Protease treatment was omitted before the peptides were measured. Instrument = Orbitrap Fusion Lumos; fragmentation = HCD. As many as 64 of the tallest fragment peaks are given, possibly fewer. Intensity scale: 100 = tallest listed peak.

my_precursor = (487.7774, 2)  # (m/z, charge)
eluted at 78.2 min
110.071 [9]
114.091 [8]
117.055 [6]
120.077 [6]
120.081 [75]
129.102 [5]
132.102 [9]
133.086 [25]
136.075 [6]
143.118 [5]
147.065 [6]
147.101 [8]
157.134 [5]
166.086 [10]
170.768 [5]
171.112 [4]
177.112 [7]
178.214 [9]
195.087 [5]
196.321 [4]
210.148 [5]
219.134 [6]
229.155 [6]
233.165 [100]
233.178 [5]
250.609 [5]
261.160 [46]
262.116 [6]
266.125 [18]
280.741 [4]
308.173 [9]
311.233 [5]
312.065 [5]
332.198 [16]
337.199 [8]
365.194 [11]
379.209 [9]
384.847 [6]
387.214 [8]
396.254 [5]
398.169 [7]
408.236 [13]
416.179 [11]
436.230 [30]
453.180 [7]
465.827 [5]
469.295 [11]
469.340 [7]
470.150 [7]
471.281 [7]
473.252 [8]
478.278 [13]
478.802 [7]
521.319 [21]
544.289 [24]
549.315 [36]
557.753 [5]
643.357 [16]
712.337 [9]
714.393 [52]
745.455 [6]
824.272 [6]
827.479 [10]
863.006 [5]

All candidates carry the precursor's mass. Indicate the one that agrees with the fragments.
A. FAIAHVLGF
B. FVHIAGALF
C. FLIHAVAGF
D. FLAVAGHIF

Chosen: D (FLAVAGHIF).

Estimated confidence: secure
Fragment annotation:
166.086 y1
473.252 y4
544.289 y5
643.357 y6
714.393 y7
827.479 y8
261.160 b2
332.198 b3
233.165 a2
143.118 internal-AV-CO
171.112 internal-AV
195.087 internal-GH
266.125 internal-AGH
308.173 internal-GHI
365.194 internal-VAGH
379.209 internal-AGHI
110.071 immonium H
120.081 immonium F